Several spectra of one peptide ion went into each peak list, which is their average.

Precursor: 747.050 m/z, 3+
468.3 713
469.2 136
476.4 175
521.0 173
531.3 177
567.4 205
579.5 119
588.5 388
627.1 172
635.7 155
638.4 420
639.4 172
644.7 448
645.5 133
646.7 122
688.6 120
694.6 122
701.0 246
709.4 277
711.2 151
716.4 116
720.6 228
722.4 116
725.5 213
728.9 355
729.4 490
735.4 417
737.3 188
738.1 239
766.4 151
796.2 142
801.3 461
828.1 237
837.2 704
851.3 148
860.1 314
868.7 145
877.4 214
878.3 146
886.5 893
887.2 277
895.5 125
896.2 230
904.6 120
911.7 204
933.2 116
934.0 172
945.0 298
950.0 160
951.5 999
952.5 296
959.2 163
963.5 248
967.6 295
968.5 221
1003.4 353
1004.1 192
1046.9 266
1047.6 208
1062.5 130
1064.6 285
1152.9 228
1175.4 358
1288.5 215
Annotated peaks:
468.3  y4
567.4  y5
638.4  y6
709.4  y7
951.5  y9
476.4  y9++
1064.6  y10
796.2  y15++
860.1  y17++
895.5  y18++
877.4  b10
1062.5  b12
588.5  b13++
644.7  b14++
801.3  b17++
837.2  b18++
886.5  b19++
1003.4  b21++
828.1  b18-H2O++
469.2  y4 M+1
639.4  y6 M+1
878.3  b10 M+1
952.5  y9 M+1
Ranking:
* GTSGFAGADLANLINQAAVYASK (firm, 99%)
Chemical formula: C98H155N27O33 | Bond coverage: 12 of 22 | Protein match: ATP-dependent zinc metalloprotease YME1 homolog (SPCC965.04c, O59824) | Position in protein: 468-490 | Organism: Schizosaccharomyces pombe

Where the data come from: The sample was obtained from Schizosaccharomyces pombe. Fragmentation used: CID. Fragment masses are of low resolution, good to about 0.5 m/z.